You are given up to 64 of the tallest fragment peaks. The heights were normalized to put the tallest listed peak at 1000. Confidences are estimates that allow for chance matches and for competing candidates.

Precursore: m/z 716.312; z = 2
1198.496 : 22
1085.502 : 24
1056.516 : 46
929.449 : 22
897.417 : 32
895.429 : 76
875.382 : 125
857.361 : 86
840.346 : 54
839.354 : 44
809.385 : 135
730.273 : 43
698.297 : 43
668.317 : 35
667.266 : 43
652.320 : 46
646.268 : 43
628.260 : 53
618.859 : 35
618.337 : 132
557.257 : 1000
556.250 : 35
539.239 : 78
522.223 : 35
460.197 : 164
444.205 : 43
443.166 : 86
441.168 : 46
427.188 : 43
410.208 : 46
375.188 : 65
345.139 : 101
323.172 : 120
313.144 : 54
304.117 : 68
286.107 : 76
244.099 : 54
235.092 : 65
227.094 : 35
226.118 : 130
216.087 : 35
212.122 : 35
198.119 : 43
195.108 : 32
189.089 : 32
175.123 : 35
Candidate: TSDVNETQPPQSE
Conf.: 99%
Modified residues: none | Elemental formula: C57H90N16O27 | Explained intensity: 58% | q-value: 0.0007
Labelled peaks:
1198.496 : 22 = unknown
1085.502 : 24 = unknown
1056.516 : 46 = unknown
929.449 : 22 = unknown
897.417 : 32 = unknown
895.429 : 76 = unknown
875.382 : 125 = b8
857.361 : 86 = b8-18
840.346 : 54 = unknown
839.354 : 44 = unknown
809.385 : 135 = unknown
730.273 : 43 = unknown
698.297 : 43 = unknown
668.317 : 35 = unknown
667.266 : 43 = unknown
652.320 : 46 = unknown
646.268 : 43 = b6
628.260 : 53 = b6-18
618.859 : 35 = unknown
618.337 : 132 = unknown
557.257 : 1000 = y5
556.250 : 35 = unknown
539.239 : 78 = y5-18
522.223 : 35 = unknown
460.197 : 164 = y4
444.205 : 43 = unknown
443.166 : 86 = unknown
441.168 : 46 = unknown
427.188 : 43 = unknown
410.208 : 46 = unknown
375.188 : 65 = unknown
345.139 : 101 = y3-18
323.172 : 120 = int(QPP)
313.144 : 54 = unknown
304.117 : 68 = b3
286.107 : 76 = b3-18
244.099 : 54 = unknown
235.092 : 65 = y2
227.094 : 35 = unknown
226.118 : 130 = int(QP)
216.087 : 35 = unknown
212.122 : 35 = unknown
198.119 : 43 = unknown
195.108 : 32 = unknown
189.089 : 32 = b2
175.123 : 35 = unknown

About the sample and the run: Taxonomy: Homo sapiens. Sample conditions: material: induced pluripotent stem cells; strain: 32R1-P32. The peptides result from digestion with trypsin. Spectrometer: TripleTOF 5600.